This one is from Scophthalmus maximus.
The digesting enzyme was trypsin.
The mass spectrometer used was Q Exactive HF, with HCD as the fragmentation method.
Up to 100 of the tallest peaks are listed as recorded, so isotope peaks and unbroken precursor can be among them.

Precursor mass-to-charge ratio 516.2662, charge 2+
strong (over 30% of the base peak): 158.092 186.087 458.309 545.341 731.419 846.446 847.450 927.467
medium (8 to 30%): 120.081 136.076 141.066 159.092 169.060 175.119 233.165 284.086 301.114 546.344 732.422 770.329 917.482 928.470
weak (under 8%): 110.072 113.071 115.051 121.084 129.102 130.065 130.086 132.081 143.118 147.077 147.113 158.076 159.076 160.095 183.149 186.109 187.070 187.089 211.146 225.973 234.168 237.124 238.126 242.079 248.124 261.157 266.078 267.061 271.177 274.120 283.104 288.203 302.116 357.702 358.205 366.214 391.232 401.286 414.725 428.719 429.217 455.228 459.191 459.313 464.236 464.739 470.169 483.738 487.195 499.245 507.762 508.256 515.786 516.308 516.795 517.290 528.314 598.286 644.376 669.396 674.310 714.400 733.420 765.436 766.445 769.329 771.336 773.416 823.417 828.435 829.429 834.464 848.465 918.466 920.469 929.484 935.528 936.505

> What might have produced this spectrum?
NADWSGLLR (near certain, 99%)

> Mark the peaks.
846.446,y7
731.419,y6
158.092,a2
545.341,y5
186.087,b2
847.450,y7 isotope
458.309,y4
732.422,y6 isotope
159.092,immonium W
301.114,b3
175.119,y1
546.344,y5 isotope
169.060,b2-NH3
917.482,y8
284.086,b3-NH3
288.203,y2
274.120,int. WS
828.435,y7-H2O
302.116,int. DW
357.702,y6-NH3^2+
187.089,b2 isotope
459.313,y4 isotope
714.400,y6-NH3
159.076,int. AD-CO
160.095,immonium W isotope
401.286,y3
271.177,y2-NH3
733.420,y6 2nd isotope
470.169,b4-NH3
187.070,int. AD
366.214,y6^2+
414.725,y7-H2O^2+
283.104,b3-H2O
528.314,y5-NH3
358.205,y6-NH3^2+ isotope
487.195,b4

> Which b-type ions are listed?
b2, b3 and b4.

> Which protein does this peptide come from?
AIG1-type G domain-containing protein (F2P81_014698, A0A6A4SJS2), residues 805 to 813; number of other genes with the same peptide: 2.

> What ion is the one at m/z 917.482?
The ion y8 accounts for m/z 917.482: the last 8 residues (ADWSGLLR), charge 1+.